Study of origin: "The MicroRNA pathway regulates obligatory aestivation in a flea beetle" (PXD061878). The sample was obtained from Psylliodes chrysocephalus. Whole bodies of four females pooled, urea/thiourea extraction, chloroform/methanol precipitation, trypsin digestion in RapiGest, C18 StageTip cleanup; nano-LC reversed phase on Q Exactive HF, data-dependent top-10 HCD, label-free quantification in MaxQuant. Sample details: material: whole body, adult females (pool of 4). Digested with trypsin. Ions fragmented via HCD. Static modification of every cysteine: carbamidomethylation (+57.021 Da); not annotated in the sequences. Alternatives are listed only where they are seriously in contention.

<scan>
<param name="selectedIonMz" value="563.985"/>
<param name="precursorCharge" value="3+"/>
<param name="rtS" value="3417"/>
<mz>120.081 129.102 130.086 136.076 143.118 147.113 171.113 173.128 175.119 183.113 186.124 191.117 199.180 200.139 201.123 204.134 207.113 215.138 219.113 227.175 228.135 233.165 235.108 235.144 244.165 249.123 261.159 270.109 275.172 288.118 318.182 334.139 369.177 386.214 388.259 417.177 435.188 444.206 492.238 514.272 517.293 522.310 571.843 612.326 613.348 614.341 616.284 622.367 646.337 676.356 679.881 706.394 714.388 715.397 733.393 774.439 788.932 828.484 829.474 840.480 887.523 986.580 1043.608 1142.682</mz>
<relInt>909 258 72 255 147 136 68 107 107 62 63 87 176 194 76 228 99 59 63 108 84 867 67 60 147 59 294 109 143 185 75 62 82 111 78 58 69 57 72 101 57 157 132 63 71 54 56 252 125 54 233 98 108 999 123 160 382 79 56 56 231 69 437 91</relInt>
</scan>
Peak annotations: 147.11 -> y1+, 204.13 -> y2+, 275.17 -> y3+, 388.26 -> y4+, 517.29 -> y5+, 646.34 -> y6+, 774.44 -> y7+, 887.52 -> y8+, 986.58 -> y9+, 1043.61 -> y10+, 522.31 -> y10++, 1142.68 -> y11+, 571.84 -> y11++, 622.37 -> y12++, 679.88 -> y13++, 715.40 -> y14++, 788.93 -> y15++, 261.16 -> b2+, 129.10 -> y1-H2O+, 130.09 -> y1-NH3+, 186.12 -> y2-H2O+, 706.39 -> y14-H2O++, 233.17 -> a2+, 173.13 -> int TV-CO, 183.11 -> int TV-H2O, 191.12 -> int FA-CO, 201.12 -> int TV, 219.11 -> int FA, 270.11 -> int ADT-H2O, 288.12 -> int ADT, 334.14 -> int FAD, 435.19 -> int FADT, 120.08 -> Imm-F
First choice: IFADTVGVLKEELAGK (prob. 0.99)
Modifications: none
Calculated mass: 1688.9349 Da
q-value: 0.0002
Protein: SUMO-activating enzyme subunit (PSYICH_LOCUS6009, A0A9P0GBM9)
Location: 306-321
Neutral mass: 1688.933 Da
Order not shown by the fragments: none